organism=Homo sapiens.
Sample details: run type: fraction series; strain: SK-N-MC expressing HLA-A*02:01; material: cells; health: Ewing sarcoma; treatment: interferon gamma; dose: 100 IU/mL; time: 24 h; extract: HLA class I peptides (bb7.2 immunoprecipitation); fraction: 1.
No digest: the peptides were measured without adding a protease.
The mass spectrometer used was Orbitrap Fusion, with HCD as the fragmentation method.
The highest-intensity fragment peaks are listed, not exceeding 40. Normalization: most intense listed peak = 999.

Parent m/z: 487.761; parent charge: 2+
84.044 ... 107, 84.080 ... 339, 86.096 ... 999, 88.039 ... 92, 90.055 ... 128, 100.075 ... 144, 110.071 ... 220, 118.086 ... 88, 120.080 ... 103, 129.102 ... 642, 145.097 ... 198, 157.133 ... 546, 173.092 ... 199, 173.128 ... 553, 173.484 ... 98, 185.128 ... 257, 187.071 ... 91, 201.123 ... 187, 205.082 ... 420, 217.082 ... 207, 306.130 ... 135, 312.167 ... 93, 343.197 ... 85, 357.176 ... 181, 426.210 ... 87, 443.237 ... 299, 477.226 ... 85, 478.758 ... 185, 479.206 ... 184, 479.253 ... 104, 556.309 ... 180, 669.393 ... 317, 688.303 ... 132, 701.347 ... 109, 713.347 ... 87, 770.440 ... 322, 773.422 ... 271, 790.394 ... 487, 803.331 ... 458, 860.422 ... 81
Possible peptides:
1. ALKENITDA [secure, 99%]
Elemental formula: C41H71N11O16
Share of listed intensity explained: 57%
Neutral mass: 973.507 Da
Order not fixed by the main ion series: A1-L2, K3-N5
Identified fragments: imm(E-H2O) (84.044), imm(K-NH3) (84.080), imm(L/I) (86.096), imm(D) (88.039), y1 (90.055), a2 (157.133), b2 (185.128), y2-H2O (187.071), y2 (205.082), TD internal (217.082), y3 (306.130), ENI internal (357.176), b8^2 (443.237), parent-H2O^2 (478.758), parent-NH3^2 (479.253), b5 (556.309), b6 (669.393), b7 (770.440), y7 (790.394)